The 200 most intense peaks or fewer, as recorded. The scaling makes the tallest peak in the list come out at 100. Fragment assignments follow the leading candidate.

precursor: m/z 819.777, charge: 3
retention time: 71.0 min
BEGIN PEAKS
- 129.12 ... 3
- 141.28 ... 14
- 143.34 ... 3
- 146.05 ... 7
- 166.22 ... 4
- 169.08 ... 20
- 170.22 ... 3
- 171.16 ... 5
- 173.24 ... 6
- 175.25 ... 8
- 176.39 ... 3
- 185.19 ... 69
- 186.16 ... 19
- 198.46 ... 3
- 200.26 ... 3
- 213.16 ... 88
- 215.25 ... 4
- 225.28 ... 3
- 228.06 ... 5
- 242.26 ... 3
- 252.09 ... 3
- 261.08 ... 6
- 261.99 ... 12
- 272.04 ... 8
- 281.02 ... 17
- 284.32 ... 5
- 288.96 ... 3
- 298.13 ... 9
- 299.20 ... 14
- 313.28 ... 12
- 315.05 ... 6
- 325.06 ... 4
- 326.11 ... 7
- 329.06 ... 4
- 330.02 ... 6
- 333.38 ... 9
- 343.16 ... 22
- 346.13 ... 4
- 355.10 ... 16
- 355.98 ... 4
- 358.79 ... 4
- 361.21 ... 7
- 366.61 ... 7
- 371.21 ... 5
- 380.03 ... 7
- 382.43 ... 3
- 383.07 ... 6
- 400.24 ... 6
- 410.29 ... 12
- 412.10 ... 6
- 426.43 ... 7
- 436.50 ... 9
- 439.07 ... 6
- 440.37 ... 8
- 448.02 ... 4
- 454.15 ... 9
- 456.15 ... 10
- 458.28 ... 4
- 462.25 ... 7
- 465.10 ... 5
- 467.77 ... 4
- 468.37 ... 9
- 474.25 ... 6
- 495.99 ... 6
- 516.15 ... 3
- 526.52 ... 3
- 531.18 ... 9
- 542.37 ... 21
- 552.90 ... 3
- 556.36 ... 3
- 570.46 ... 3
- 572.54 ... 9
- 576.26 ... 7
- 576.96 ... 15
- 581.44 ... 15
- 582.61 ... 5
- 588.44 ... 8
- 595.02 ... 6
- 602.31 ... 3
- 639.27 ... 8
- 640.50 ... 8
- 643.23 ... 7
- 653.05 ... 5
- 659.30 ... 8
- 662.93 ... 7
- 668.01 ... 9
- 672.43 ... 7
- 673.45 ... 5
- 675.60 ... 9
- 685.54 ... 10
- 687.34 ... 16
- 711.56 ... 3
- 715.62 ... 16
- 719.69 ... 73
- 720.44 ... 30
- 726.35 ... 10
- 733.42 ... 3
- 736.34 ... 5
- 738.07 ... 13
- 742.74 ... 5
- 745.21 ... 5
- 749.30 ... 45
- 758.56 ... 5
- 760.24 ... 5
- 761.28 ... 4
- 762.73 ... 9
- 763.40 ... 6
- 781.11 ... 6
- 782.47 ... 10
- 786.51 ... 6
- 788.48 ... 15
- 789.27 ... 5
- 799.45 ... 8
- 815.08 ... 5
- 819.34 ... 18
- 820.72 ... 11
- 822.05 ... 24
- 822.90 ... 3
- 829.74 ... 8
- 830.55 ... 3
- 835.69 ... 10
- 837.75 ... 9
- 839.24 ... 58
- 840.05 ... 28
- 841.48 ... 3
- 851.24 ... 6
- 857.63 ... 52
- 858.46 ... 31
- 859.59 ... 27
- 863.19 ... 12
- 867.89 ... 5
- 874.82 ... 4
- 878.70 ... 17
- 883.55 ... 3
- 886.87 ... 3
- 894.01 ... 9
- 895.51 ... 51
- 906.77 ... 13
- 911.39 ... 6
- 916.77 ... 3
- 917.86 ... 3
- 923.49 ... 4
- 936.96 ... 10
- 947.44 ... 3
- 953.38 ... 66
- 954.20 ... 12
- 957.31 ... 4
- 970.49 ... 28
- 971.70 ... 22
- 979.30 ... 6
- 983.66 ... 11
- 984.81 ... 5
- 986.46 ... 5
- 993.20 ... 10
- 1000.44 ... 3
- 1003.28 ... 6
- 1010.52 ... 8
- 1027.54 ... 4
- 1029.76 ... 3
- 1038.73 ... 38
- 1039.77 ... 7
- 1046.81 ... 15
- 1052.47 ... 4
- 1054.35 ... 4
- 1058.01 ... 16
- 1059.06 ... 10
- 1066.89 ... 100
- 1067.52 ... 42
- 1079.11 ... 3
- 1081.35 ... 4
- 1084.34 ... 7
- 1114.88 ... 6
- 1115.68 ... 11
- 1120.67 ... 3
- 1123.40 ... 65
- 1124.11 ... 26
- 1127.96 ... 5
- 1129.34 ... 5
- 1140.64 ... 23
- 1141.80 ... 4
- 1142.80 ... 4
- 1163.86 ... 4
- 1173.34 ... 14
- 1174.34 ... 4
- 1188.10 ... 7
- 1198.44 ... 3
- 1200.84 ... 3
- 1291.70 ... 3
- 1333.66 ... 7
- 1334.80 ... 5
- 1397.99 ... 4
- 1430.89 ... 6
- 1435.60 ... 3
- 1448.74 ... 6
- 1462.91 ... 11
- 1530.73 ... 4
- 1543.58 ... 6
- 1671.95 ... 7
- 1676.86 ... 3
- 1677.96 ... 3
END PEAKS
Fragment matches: [(1066.89, "y19++"), (213.16, "b2"), (185.19, "a2"), (953.38, "y16++"), (1123.40, "y20++"), (839.24, "y14++"), (895.51, "y15++"), (749.30, "y20+++"), (343.16, "y3-H2O"), (788.48, "y7 or y13++"), (261.99, "y2"), (835.69, "b15++"), (782.47, "y21+++"), (675.60, "y6"), (298.13, "a3"), (440.37, "b5"), (1010.52, "b10"), (175.25, "y1"), (462.25, "y4"), (576.26, "y5"), (1333.66, "y11"), (361.21, "y3"), (1334.80, "y11 isotope"), (1676.86, "y14"), (1677.96, "y14 isotope")]
Leading candidate: LVIGGLDITQNC[Carbamidomethyl]KEQLVNTVSR
Reliability: 0.99
Monoisotopic mass: 2456.3057 Da
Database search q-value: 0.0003
Residues whose order the peaks leave open: T9-Q10, C12-Q15

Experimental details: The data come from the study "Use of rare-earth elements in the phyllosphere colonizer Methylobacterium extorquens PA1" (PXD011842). In terms of species, the sample is from Methylorubrum extorquens PA1. Sample conditions: strain: PA1; material: bacterial cells. Cleavage enzyme: trypsin. The measurements used Orbitrap Fusion as the mass spectrometer and HCD for fragmentation. Fragments were measured at unit resolution, so match them within 0.5 m/z.